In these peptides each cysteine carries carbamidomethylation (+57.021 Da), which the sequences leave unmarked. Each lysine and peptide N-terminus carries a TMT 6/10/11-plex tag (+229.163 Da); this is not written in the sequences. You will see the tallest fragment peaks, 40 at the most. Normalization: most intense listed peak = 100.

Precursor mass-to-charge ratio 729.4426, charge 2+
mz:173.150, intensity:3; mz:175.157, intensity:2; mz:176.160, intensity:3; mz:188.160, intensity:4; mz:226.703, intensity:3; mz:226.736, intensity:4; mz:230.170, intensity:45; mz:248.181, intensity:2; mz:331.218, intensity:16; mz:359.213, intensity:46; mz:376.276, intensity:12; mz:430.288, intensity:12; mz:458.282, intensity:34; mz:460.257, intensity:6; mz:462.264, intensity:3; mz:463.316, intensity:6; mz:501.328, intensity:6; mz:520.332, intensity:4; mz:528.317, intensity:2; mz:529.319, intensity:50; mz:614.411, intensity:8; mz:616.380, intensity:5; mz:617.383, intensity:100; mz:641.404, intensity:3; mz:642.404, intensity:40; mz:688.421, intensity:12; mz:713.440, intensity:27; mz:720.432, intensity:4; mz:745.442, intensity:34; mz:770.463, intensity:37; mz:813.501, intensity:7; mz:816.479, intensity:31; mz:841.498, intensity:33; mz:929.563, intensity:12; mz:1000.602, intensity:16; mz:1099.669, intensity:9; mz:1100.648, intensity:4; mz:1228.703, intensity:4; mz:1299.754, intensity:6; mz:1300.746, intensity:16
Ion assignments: y1+ +K (376.276); y3+ +GS (520.332); y4+ +P (617.383); y5+ +A (688.421); y6+ +G (745.442); y7+ +A (816.479); y8+ +L (929.563); y9+ +A (1000.602); y10+ +V (1099.669); b1+ +E (359.213); b2+ +V (458.282); b3+ +A (529.319); b4+ +L (642.404); b5+ +A (713.440); b6+ +G (770.463); b7+ +A (841.498); a1+ (331.218); a2+ (430.288); a3+ (501.328); a4+ (614.411); a7+ (813.501); parent-H2O++ (720.432); cleaved tag (230.170)
ID: EVALAGAPGSK - fairly high
Mods: only the fixed ones
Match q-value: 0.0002
Observed mass: 1456.871 Da
Order not fixed by the main ion series: G9-S10

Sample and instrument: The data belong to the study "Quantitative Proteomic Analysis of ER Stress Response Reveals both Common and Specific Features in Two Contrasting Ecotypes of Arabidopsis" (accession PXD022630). The sample originates from Arabidopsis thaliana. Sample conditions: material: whole seedlings. enzyme=trypsin. The measurements used Q Exactive as the mass spectrometer and HCD for fragmentation.